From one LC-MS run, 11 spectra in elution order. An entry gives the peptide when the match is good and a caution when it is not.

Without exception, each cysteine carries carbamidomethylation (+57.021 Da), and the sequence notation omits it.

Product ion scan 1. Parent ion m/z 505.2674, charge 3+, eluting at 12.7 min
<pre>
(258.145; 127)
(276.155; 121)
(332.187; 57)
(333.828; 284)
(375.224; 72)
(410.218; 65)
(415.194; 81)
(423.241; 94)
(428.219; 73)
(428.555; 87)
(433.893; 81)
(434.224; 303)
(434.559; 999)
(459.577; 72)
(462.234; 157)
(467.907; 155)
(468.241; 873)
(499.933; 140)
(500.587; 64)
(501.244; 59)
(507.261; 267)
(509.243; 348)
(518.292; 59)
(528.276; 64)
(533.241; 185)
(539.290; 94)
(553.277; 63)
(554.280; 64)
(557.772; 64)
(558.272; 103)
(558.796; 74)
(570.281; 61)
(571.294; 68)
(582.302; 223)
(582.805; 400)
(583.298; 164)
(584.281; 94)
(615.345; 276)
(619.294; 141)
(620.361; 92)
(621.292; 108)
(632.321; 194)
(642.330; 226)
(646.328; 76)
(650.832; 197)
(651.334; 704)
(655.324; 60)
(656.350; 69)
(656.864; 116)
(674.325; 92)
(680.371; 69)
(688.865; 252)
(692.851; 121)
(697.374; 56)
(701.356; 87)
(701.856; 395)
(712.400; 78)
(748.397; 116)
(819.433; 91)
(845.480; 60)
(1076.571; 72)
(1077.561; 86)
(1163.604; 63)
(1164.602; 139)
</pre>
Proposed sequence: ITHSSGLAKDEVEK (about even)
Measured neutral mass: 1512.780 Da
Ions assigned: 276.16 [y2+], 375.22 [y3+], 619.29 [y5+], 433.89 [y12+++], 570.28 [b11++], 258.15 [y2-H2O+]

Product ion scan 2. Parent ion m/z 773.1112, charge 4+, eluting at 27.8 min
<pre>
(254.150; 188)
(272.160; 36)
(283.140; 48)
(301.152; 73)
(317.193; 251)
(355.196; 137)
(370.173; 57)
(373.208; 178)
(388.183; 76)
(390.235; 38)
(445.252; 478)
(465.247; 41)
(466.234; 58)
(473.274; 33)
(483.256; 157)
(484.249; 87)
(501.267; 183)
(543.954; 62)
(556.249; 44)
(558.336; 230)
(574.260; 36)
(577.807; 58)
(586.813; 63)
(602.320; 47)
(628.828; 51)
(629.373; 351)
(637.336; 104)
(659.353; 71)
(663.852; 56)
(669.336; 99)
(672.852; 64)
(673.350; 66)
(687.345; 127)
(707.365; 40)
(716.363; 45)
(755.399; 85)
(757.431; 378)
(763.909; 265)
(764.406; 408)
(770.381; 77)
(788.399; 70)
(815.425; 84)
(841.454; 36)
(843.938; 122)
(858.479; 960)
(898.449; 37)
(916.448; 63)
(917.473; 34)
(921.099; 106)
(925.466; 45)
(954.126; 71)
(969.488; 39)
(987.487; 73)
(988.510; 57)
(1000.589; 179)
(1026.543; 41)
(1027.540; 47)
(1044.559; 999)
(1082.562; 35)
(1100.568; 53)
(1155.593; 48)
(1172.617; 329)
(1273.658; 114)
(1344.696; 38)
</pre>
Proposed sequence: NN(+0.98)VNCTAHAGEAYGPESISQAIHNLGAHR (less likely); else NNVN(+0.98)CTAHAGEAYGPESISQAIHNLGAHR (less likely); else N(+0.98)NVNCTAHAGEAYGPESISQAIHNLGAHR (less likely)
Measured neutral mass: 3088.416 Da
Ions assigned, taking the likeliest candidate: 602.32 [y11++], 815.43 [y15++], 543.95 [y15+++], 843.94 [y16++], 925.47 [y17++], 921.10 [y26+++], 954.13 [y27+++], 301.15 [a3+]

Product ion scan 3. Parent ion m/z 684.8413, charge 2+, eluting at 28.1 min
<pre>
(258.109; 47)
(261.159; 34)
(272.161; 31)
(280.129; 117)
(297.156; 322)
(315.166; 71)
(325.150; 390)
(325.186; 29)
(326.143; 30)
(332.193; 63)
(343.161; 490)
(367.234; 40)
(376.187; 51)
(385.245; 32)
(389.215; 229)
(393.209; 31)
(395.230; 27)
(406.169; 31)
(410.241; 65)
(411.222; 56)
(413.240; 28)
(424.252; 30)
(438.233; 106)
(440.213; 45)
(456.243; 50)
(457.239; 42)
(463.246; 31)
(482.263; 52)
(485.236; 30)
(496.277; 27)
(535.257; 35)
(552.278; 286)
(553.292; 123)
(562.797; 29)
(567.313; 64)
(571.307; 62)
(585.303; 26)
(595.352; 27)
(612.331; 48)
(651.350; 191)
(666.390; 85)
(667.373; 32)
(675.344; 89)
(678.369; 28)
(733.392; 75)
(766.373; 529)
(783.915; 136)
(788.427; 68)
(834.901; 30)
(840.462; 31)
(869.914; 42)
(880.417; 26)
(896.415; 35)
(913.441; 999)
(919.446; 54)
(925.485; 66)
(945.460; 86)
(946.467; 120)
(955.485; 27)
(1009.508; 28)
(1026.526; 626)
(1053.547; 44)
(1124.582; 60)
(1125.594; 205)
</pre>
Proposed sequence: ENVLFDVYGNAK (almost certain)
Precursor mass error: -3.0 ppm
Protein's organism: Myxococcus xanthus
Measured neutral mass: 1367.668 Da
Stretches of unproven order: E1-N2, N10-K12
Ions assigned: 332.19 [y3+], 389.22 [y4+], 552.28 [y5+], 651.35 [y6+], 766.37 [y7+], 913.44 [y8+], 1026.53 [y9+], 1125.59 [y10+], 343.16 [b3+], 456.24 [b4+], 896.42 [y8-NH3+], 1009.51 [y9-NH3+], 325.15 [b3-H2O+], 438.23 [b4-H2O+], 585.30 [b5-H2O+], 315.17 [a3+], 261.16 [internal LF], 376.19 [internal LFD], 406.17 [internal YGNA]

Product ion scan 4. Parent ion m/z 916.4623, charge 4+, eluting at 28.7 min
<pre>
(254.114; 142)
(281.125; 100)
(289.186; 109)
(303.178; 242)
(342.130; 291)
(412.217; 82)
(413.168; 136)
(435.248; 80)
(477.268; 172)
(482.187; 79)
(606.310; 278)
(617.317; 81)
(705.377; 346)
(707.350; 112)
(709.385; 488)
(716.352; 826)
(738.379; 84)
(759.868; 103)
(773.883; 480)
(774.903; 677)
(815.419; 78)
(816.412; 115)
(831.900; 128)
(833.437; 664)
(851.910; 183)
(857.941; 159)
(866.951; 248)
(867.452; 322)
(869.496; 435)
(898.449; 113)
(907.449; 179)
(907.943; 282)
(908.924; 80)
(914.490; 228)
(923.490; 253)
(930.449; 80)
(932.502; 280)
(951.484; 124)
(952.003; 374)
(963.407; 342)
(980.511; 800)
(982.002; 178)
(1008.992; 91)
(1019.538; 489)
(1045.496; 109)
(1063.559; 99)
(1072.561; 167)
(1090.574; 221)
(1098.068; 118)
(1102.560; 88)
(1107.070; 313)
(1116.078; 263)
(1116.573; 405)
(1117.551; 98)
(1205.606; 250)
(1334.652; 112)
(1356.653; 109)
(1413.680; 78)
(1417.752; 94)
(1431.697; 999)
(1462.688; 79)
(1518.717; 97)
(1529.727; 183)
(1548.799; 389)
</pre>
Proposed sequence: ALLPSHMRPTELAMPSLGGPSSPEDASVQVESTAAK isolated at M+1 (almost certain)
Protein's organism: Myxococcus xanthus
Measured neutral mass: 3661.820 Da (M+1 peak)
Stretches of unproven order: L2-E11, L12-A13, P20-S21, S32-T33, A34-K36
Ions assigned: 289.19 [y3+], 477.27 [y5+], 606.31 [y6+], 705.38 [y7+], 833.44 [y8+], 932.50 [y9+], 1019.54 [y10+], 1090.57 [y11+], 1205.61 [y12+], 1334.65 [y13+], 1431.70 [y14+], 716.35 [y14++], 1518.72 [y15+], 759.87 [y15++], 851.91 [y17++], 908.92 [y19++], 1008.99 [y21++], 898.45 [y35++++], 617.32 [b11++], 1417.75 [b13+], 709.39 [b13++], 1548.80 [b14+], 774.90 [b14++], 866.95 [b16++], 923.49 [b17++], 952.00 [b18++], 980.51 [b19++], 1072.56 [b21++], 1116.08 [b22++], 815.42 [y8-H2O+], 816.41 [y8-NH3+], 914.49 [y9-H2O+], 1413.68 [y14-H2O+], 707.35 [y14-H2O++], 857.94 [b16-H2O++], 1063.56 [b21-H2O++], 1107.07 [b22-H2O++], 1356.65 [b27-H2O++], 342.13 [internal PED], 412.22 [internal PSLGG], 413.17 [internal PEDA], 867.45 [b16++ M+1], 1116.57 [b22++ M+1]

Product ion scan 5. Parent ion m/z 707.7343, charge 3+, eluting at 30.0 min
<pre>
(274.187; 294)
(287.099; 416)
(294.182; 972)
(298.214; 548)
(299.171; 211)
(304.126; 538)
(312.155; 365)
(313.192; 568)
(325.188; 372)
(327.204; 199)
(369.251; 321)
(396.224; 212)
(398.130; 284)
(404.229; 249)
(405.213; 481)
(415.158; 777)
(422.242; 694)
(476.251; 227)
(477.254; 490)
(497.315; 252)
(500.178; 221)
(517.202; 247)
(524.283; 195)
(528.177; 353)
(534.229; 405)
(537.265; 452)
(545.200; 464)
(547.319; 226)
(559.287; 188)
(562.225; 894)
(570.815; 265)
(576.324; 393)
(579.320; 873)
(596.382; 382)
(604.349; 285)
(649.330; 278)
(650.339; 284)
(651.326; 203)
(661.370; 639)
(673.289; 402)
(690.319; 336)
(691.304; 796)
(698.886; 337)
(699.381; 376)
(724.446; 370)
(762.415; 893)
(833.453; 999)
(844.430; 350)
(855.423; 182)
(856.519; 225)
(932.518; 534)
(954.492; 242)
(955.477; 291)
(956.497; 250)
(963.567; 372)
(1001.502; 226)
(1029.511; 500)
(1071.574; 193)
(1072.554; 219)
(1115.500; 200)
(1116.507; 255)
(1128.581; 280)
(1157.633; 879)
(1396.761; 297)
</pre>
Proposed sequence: ALLAAGVQPAAPQVATGGPFVGK isolated at M+1 (almost certain)
Protein's organism: Myxococcus xanthus
Measured neutral mass: 2120.181 Da (M+1 peak)
Stretches of unproven order: A1-L3, A5-G6, P9-A11, P12-Q13, P19-K23
Ions assigned: 547.32 [y5+], 604.35 [y6+], 661.37 [y7+], 762.42 [y8+], 833.45 [y9+], 932.52 [y10+], 1157.63 [y12+], 579.32 [y12++], 1396.76 [y15+], 698.89 [y15++], 298.21 [b3+], 369.25 [b4+], 497.32 [b6+], 596.38 [b7+], 724.45 [b8+], 963.57 [b11+], 570.82 [y12-NH3++], 299.17 [internal QVA], 325.19 [internal VQP], 396.22 [internal VQPA], 699.38 [y15++ M+1]

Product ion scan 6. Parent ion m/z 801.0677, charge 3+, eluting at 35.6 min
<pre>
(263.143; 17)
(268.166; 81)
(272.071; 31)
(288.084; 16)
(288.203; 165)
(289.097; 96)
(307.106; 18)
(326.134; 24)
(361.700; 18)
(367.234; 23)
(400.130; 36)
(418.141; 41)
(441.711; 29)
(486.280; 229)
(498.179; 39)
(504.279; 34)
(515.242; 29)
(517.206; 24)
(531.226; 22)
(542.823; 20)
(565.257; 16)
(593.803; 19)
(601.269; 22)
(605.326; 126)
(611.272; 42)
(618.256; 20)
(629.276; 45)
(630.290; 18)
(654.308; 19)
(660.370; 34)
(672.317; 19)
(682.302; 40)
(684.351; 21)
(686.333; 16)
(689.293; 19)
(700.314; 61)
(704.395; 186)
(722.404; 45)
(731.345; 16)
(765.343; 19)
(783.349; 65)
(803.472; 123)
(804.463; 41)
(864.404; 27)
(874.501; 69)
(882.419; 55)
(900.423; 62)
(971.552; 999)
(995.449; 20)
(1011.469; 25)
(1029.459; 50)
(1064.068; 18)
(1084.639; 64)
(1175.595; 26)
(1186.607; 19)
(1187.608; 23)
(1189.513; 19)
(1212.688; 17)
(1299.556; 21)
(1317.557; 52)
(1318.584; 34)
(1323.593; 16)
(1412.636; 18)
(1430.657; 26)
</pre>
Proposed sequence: EVDN(+0.98)GLATVECQLPAVVTTDLR (highly likely)
Precursor mass error: -1.2 ppm
Protein's organism: Myxococcus xanthus
Measured neutral mass: 2400.181 Da
Stretches of unproven order: E1-L6, T8-V9, E10-C11, T19-D20, L21-R22
Ions assigned: 288.20 [y2+], 504.28 [y4+], 605.33 [y5+], 704.40 [y6+], 803.47 [y7+], 874.50 [y8+], 971.55 [y9+], 486.28 [y9++], 1084.64 [y10+], 542.82 [y10++], 1212.69 [y11+], 629.28 [b6+], 700.31 [b7+], 900.42 [b9+], 1189.51 [b11+], 1317.56 [b12+], 1430.66 [b13+], 326.13 [b3-H2O+], 498.18 [b5-H2O+], 611.27 [b6-H2O+], 682.30 [b7-H2O+], 783.35 [b8-H2O+], 882.42 [b9-H2O+], 1011.47 [b10-H2O+], 1299.56 [b12-H2O+], 1412.64 [b13-H2O+], 672.32 [a7+], 268.17 [internal PAV], 288.08 [internal DN(+0.98)G], 289.10 [internal CQ], 367.23 [internal PAVV], 400.13 [internal ECQ-H2O], 418.14 [internal ECQ], 517.21 [internal VECQ], 531.23 [internal ECQL]

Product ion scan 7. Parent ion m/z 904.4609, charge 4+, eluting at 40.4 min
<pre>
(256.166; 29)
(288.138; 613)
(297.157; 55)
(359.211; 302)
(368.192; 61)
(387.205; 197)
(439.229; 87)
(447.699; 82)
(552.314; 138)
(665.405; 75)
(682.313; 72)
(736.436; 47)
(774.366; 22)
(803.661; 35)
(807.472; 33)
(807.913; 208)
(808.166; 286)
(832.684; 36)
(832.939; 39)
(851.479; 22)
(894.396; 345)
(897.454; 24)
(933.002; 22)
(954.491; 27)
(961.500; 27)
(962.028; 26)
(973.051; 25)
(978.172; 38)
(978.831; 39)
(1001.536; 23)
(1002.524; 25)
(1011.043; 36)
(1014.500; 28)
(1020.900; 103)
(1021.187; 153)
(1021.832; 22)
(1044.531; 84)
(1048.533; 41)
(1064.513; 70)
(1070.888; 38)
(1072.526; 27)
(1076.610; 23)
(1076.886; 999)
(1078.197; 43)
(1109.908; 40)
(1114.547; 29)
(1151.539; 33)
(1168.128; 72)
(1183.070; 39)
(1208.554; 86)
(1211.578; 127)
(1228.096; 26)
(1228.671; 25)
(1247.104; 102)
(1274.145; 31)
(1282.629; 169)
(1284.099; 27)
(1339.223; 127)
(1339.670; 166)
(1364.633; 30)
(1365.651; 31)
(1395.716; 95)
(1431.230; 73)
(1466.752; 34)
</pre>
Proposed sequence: VGMVPAGAAALIAAGHTVLIETNAGVGSGIPDSEYQR with a sodium ion in place of a proton (+21.982 Da) (unlocalised) (highly likely)
Protein's organism: Myxococcus xanthus
Measured neutral mass: 3613.814 Da
Ions assigned: 682.31 [y5+], 894.40 [y7+], 447.70 [y7++], 1064.51 [y9+], 1151.54 [y10+], 1208.55 [y11+], 1364.63 [y13+], 1014.50 [y19++], 1114.55 [y21++], 1183.07 [y22++], 1211.58 [y23++], 1247.10 [y24++], 1282.63 [y25++], 1395.72 [y27++], 1431.23 [y28++], 954.49 [y28+++], 1466.75 [y29++], 978.17 [y29+++], 1044.53 [y32+++], 1076.89 [y33+++], 1109.91 [y34+++], 832.68 [y34++++], 288.14 [b3+], 387.21 [b4+], 359.21 [a4+], 256.17 [internal AAL], 297.16 [internal PAGA], 368.19 [internal PAGAA], 439.23 [internal PAGAAA], 832.94 [y34++++ M+1]

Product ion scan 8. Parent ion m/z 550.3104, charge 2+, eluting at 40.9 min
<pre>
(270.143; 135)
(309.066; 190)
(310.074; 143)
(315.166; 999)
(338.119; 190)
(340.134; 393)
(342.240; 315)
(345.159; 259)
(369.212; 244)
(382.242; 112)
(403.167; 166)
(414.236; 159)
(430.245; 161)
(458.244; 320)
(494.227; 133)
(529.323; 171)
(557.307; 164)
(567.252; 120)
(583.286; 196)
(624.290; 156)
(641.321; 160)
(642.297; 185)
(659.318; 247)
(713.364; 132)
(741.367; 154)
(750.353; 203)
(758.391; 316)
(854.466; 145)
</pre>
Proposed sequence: SNLVGMGVLPL (about even)
Measured neutral mass: 1098.606 Da
Ions assigned: 342.24 [y3+], 315.17 [b3+], 414.24 [b4+], 659.32 [b7+], 758.39 [b8+], 642.30 [b7-NH3+], 741.37 [b8-NH3+], 345.16 [internal VGMG]

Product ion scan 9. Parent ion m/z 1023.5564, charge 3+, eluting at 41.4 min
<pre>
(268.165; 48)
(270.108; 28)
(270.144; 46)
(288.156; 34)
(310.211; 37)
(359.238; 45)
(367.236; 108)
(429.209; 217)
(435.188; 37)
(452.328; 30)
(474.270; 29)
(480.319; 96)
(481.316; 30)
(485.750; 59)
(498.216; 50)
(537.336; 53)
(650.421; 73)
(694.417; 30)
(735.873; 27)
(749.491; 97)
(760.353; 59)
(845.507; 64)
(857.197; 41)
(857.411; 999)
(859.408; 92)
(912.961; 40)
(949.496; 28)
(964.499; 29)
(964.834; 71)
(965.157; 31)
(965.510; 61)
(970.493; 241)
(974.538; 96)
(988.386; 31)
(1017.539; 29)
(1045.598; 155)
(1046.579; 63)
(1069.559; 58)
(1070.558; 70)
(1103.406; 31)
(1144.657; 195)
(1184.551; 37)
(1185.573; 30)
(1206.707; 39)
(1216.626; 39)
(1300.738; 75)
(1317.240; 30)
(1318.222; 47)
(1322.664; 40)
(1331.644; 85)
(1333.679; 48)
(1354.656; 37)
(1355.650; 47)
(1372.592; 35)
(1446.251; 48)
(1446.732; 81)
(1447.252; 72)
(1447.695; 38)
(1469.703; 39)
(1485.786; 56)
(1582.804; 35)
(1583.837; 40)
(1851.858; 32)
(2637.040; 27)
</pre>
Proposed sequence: TSVM(+15.99)PLLIHGDAAFIGQGVVAETLNLSGLK isolated at M+1 (highly likely)
Protein's organism: Myxococcus xanthus
Measured neutral mass: 3067.647 Da (M+1 peak)
Stretches of unproven order: T1-V3, P5-A13, F14-I15, G16-Q17, T23-K30
Ions assigned: 845.51 [y8+], 974.54 [y9+], 1045.60 [y10+], 1144.66 [y11+], 1300.74 [y13+], 1317.24 [y26++], 288.16 [b3+], 435.19 [b4+], 1322.66 [b13+], 1582.80 [b15+], 912.96 [b18++], 270.14 [b3-H2O+], 1017.54 [prec-NH3+++]

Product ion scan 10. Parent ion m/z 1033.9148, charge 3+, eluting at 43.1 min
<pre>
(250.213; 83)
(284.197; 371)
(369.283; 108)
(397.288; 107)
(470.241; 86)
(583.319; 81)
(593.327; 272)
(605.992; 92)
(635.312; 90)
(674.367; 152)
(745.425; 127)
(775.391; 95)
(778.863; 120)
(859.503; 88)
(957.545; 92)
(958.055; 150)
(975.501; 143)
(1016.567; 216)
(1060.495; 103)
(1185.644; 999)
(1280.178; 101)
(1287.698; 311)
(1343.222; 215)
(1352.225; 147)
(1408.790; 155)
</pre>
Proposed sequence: VALLQGLDASVVHQLAANLPLTEGAETLVR isolated at M+1 (about even)
Measured neutral mass: 3098.723 Da (M+1 peak)
Ions assigned: 745.43 [y7+], 975.50 [y9+], 1185.64 [y11+], 593.33 [y11++], 1016.57 [y19++], 1287.70 [y25++], 284.20 [b3+], 397.29 [b4+], 957.55 [b19++], 1343.22 [y26-NH3++], 369.28 [a4+], 958.06 [b19++ M+1]

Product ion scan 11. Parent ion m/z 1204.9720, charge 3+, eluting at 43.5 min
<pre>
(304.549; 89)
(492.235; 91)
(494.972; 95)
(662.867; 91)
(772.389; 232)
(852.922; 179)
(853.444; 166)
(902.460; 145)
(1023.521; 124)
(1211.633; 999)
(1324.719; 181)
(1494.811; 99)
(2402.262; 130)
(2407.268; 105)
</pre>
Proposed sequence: TGSLPVHDVVAELEADAVLEAGLLPGTALPSTSGPAR isolated at M+2 (about even)
Measured neutral mass: 3611.894 Da (M+2 peak)
Ions assigned: 772.39 [y8+], 1211.63 [y13+], 1324.72 [y14+], 662.87 [y14++], 1494.81 [y16+], 852.92 [b17++], 902.46 [b18++], 1023.52 [b20++]

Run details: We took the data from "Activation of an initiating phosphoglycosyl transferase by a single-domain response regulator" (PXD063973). The sample was taken from Myxococcus xanthus DK 1622. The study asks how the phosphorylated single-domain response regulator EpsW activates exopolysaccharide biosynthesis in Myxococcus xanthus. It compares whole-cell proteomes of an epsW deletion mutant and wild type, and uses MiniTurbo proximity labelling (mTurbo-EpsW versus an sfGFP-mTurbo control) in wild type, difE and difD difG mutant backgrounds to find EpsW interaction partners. Recorded for this sample: strain: DK1622 background; material: cells. Digestion protease: trypsin. Instrument used: Orbitrap Exploris 480. Fragmentation used: HCD.